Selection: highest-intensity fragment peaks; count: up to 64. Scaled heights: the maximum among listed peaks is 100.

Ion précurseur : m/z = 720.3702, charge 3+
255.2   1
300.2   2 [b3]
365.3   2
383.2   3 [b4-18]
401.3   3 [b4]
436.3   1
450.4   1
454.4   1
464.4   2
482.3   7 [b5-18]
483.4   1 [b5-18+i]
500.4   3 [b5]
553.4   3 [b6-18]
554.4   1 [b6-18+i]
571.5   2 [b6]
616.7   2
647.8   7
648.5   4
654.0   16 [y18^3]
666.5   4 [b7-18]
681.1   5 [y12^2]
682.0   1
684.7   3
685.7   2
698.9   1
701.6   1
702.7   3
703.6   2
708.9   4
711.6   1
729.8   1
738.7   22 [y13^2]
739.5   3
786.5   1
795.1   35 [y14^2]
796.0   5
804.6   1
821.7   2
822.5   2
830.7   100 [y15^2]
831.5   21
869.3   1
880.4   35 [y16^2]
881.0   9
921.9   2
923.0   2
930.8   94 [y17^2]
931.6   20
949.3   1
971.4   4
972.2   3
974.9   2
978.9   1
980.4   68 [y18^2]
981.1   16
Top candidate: SLVTVALDENNSITHDFVGK, 99%
Modifications: none; Formula: C94H151N25O33; Monoisotopic mass: 2158.0906 Da; Precursor mass error: -0.9 ppm; Bond coverage: 7 of 19; Protein match: Small ribosomal subunit protein uS5 (rpsE, A0A1M5ZT43); Protein positions: 72-91; Observed mass: 2158.089 Da; Order not fixed by the main ion series: S1-L2, E9-K20

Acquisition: Seven gut bacterial species were grown in YCFA medium with wheat straw fiber or fructose as single cultures, pairwise cultures and four-member consortia to test how community partners reshape each species' proteome. Cell pellets and culture supernatants were profiled by GeLC-MS/MS or fractionated shotgun proteomics. Pellets sonicated, supernatant proteins enriched with StrataClean beads; SDS-PAGE lanes cut and in-gel digested (pairwise pellets: S-Trap plus basic pH RP fractionation). C18 nanoLC 100 min gradient, CID on LTQ Orbitrap, Orbitrap Velos Pro or Orbitrap Elite. The proteins had been digested by trypsin. The spectra were recorded with CID fragmentation. MS2 resolution: low (0.5 m/z tolerance).